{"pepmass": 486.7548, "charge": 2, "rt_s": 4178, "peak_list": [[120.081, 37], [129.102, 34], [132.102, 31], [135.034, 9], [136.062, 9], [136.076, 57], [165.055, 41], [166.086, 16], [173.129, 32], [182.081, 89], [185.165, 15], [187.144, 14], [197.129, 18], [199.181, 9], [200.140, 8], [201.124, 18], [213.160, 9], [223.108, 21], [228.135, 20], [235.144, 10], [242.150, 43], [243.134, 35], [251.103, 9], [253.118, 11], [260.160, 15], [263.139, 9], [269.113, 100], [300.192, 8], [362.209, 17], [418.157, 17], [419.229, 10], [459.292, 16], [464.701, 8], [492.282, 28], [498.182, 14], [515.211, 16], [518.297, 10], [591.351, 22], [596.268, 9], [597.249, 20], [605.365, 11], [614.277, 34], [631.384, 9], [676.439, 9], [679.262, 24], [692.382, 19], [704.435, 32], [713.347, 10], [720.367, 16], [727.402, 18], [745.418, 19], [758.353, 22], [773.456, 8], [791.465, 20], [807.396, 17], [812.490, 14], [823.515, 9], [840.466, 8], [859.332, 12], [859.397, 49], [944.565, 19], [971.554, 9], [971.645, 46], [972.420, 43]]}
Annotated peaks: {"132.10": "y1", "260.16": "y2", "418.16": "b4", "515.21": "b5", "614.28": "b6", "713.35": "b7", "242.15": "y2-H2O", "243.13": "y2-NH3", "498.18": "b5-NH3", "596.27": "b6-H2O", "597.25": "b6-NH3"}
Top hit: TSDNPVVQL
Posterior probability: 90%
Alternative assignments: none found
PTMs: none
Formula: C41H69N11O16
Matched intensity: 18%
Cleavages seen: 5 of 8
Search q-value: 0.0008
From protein: Importin subunit alpha-4 (KPNA3, O00505)
Precursor neutral mass: 971.495 Da
Order taken from the database: T1-N4

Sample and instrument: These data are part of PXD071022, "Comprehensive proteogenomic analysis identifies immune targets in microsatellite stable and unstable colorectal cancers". Source organism: Homo sapiens. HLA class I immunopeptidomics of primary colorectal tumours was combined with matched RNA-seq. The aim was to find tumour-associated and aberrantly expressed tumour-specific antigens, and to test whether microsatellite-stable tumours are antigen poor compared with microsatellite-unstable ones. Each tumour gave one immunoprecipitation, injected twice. Experimental condition: material: primary tumor tissue (colon); clinical group: colorectal adenocarcinoma; extract: HLA class I peptides (W6/32 immunoprecipitation). The peptides were measured without protease digestion. Acquisition was done on Orbitrap Ascend.